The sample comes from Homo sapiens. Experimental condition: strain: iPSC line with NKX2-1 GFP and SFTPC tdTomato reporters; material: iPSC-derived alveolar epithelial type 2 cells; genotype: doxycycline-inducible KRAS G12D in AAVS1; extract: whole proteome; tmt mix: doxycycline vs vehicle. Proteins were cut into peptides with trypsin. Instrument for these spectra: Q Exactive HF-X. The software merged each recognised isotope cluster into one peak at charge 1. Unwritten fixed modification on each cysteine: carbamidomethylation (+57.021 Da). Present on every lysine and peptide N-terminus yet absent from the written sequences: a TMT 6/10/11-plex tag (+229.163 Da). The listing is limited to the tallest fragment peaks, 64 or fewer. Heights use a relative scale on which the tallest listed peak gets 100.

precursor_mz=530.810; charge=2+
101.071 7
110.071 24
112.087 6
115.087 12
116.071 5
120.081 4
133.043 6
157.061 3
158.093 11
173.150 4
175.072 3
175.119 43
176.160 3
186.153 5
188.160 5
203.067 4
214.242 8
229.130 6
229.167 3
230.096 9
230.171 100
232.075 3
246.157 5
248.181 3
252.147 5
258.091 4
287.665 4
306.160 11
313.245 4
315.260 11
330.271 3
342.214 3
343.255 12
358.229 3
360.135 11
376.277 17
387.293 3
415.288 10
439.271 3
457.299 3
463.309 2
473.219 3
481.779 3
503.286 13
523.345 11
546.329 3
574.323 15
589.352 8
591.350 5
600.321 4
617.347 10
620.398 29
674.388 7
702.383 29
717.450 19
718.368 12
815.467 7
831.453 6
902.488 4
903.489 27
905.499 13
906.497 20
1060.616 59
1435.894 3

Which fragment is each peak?
y1 +R (175.12); y2 +A (246.16); y6 (718.37); b1 +I (343.26); b2 +C (503.29); b3 +A (574.32); b4 +Q (702.38); b5 +L (815.47); y1-NH3 (158.09); y2-NH3 (229.13); y3-NH3 (342.21); a1 (315.26); a3 (546.33); a4 (674.39); prec (1060.62); internal CAQ (360.14); internal CAQL (473.22); imm(Q) (101.07); imm(R-NH3) (112.09); imm(C(cam)) (133.04); tag ion (230.17)

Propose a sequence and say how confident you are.
ICAQLAR 99%

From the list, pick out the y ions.
y1, y2 and y6.